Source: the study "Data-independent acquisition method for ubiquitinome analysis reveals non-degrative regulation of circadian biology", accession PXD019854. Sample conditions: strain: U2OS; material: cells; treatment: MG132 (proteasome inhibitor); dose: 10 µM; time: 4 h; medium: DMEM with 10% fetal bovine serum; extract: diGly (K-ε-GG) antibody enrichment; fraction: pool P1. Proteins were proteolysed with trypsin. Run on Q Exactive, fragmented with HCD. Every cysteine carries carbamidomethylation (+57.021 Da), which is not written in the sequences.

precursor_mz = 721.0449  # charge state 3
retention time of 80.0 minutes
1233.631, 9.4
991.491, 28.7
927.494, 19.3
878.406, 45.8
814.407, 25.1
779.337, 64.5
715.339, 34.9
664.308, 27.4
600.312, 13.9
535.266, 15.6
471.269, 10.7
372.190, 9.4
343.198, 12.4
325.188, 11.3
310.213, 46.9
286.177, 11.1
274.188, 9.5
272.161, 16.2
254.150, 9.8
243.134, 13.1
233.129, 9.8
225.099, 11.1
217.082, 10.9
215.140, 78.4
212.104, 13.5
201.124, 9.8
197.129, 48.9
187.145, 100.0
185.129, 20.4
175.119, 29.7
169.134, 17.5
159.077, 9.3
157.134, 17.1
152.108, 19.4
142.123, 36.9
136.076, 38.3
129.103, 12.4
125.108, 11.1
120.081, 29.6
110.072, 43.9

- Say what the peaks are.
  157.134 internal LA-CO | 159.077 internal AS | 175.119 y1 | 185.129 internal LA | 187.145 a2 | 197.129 b2-H2O | 215.140 b2 | 243.134 internal LE | 254.150 internal LAS-H2O | 272.161 internal LAS | 274.188 y2 | 286.177 internal TLA | 310.213 b3-H2O | 343.198 internal LASA | 372.190 internal EK(+114.04) | 471.269 y4-CH4SO | 535.266 y4 | 600.312 y5-CH4SO | 664.308 y5 | 715.339 y6-CH4SO | 779.337 y6 | 814.407 y7-CH4SO | 878.406 y7 | 927.494 y8-CH4SO | 991.491 y8 | 1233.631 y9

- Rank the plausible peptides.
  LTLASALEEK(+114.04)LVDENM(+15.99)VR, very strong

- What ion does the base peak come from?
  m/z 187.145: a2, the first 2 residues (LT), charge 1+, minus CO.

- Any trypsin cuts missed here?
  None.